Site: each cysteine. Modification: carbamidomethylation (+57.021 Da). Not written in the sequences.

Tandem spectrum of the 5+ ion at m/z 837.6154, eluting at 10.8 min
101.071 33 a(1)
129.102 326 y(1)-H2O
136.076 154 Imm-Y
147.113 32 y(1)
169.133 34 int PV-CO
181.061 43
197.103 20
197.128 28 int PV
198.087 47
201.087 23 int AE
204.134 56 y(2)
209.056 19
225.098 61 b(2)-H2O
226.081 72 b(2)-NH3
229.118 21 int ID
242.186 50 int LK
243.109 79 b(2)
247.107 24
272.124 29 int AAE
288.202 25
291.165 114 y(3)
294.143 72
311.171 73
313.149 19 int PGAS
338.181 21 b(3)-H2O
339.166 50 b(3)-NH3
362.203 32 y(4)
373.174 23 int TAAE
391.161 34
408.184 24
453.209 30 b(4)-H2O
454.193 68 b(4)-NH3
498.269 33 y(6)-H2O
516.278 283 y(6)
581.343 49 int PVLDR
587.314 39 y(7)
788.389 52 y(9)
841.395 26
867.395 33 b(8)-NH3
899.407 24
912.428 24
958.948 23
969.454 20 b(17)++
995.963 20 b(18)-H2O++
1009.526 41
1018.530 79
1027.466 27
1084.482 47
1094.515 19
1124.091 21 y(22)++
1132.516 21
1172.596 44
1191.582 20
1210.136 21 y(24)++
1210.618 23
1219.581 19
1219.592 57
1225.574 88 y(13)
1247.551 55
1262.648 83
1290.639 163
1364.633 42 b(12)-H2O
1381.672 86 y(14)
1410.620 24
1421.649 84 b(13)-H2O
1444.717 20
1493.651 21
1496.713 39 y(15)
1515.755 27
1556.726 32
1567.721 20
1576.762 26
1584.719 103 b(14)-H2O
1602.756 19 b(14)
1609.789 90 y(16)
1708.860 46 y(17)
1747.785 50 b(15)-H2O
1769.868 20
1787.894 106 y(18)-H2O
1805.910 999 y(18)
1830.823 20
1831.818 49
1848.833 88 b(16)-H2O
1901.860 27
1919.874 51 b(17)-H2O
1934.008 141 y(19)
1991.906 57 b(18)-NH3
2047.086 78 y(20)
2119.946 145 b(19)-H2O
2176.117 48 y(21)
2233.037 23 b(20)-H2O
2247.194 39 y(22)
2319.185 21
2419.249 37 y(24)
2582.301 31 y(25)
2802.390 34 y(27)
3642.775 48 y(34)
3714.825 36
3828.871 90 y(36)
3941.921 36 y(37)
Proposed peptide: QNIDAGERPCLQGYYTAAELKPVLDRPPQDSNAPGASGK [near certain]
PTMs: only the fixed ones | Chemical formula: C179H283N53O61S | Monoisotopic mass: 4183.0393 Da | Error: +0.3 ppm | Matched intensity: 75% | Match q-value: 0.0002 | Measured neutral mass: 4183.041 Da | Residues the ladder does not order: Q1-N2, D4-A5, G6-Q12, G13-Y14, T16-A17, P27-D30, S31-N32, P34-G35

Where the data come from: For digestion, trypsin was used. Which instrument? Orbitrap Fusion Lumos.